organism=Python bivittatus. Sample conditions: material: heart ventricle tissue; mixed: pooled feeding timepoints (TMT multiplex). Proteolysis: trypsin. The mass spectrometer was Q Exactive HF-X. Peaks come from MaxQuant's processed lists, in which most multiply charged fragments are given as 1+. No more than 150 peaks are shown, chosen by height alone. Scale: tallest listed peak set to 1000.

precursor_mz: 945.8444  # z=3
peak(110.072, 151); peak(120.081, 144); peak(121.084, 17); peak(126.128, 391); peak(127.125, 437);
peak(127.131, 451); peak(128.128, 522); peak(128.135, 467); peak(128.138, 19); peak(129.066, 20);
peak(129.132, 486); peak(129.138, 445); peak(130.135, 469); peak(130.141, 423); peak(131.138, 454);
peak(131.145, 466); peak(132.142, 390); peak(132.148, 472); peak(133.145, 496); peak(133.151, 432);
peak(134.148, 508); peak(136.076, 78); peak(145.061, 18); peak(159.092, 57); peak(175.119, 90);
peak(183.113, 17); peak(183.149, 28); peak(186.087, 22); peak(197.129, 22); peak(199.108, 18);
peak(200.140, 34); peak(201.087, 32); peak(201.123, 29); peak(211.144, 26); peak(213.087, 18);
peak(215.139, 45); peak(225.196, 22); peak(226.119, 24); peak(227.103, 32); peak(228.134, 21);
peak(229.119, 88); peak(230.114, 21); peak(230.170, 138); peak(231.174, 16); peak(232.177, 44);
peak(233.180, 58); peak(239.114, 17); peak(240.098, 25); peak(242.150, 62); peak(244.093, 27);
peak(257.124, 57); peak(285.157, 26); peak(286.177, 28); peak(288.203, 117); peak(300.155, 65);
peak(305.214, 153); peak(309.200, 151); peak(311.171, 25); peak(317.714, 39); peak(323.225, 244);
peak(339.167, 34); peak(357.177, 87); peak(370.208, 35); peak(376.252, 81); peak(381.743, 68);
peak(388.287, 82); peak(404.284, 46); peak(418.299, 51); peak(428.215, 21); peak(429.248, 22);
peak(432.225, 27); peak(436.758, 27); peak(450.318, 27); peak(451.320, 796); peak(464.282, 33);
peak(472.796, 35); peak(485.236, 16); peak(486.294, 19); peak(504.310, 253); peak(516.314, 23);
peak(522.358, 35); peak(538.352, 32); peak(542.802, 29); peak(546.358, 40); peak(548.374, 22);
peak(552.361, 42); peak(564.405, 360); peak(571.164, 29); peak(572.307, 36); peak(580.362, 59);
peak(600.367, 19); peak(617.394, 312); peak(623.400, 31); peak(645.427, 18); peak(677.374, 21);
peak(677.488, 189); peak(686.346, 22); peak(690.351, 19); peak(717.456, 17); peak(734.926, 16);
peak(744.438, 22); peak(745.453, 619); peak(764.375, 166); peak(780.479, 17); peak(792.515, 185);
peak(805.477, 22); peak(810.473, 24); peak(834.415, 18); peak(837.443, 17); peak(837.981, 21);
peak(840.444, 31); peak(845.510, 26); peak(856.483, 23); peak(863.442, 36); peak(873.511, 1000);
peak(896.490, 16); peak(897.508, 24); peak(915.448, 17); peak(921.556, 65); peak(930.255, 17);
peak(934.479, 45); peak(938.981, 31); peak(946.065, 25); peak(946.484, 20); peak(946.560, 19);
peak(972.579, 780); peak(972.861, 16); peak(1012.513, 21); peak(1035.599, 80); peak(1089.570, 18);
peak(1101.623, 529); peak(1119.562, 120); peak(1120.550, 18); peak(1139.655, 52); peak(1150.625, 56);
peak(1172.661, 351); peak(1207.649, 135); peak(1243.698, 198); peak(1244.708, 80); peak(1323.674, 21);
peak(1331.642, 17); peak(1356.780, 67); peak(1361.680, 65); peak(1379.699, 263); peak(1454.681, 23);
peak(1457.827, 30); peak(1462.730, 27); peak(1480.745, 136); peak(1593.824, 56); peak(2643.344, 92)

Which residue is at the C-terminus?
K (lysine).

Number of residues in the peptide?
A total of 21 residues.

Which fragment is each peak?
451.320 y1, 564.405 y2, 677.488 y3, 792.515 y4, 921.556 y5, 1035.599 y6, 1150.625 y7, 1207.649 y8, 376.252 b1, 504.310 b2, 617.394 b3, 745.453 b4, 873.511 b5, 972.579 b6, 1101.623 b7, 1172.661 b8, 1243.698 b9, 1356.780 b10, 1457.827 b11, 1361.680 y10-NH3, 1462.730 y11-NH3, 600.367 b3-NH3, 856.483 b5-NH3, 717.456 a4, 845.510 a5, 197.129 int. LT-H2O, 200.140 int. QV-CO, 201.087 int. EA, 201.123 int. VE-CO, 215.139 int. LT, 228.134 int. QV, 229.119 int. VE, 242.150 int. QL, 244.093 int. NE, 257.124 int. QQ, 286.177 int. ALT, 300.155 int. VEA, 339.167 int. QVE-H2O, 357.177 int. QVE, 370.208 int. QLQ, 428.215 int. QVEA, 485.236 int. QQVE, 305.214 cleaved tag, 126.128 tag reporter, 127.125 tag reporter, 127.131 tag reporter, 128.128 tag reporter, 128.135 tag reporter, 128.138 tag reporter, 129.132 tag reporter, 129.138 tag reporter, 130.135 tag reporter, 130.141 tag reporter, 131.138 tag reporter, 131.145 tag reporter, 132.142 tag reporter, 132.148 tag reporter, 133.145 tag reporter, 133.151 tag reporter, 134.148 tag reporter, 1244.708 b9 isotope

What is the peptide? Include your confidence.
[TMTpro]-AQLQQVEAALTGNGDNEDLLK[TMTpro] (good, 90%)

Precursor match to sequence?
Taking 945.8496 as the calculated m/z, the error equals -5.5 ppm.

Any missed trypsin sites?
No missed sites.

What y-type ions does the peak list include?
y1, y2, y3, y4, y5, y6, y7 and y8.

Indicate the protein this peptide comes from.
Survival of motor neuron-related-splicing factor 30 (SMNDC1, A0A9F2WFT7), residues 14 to 34.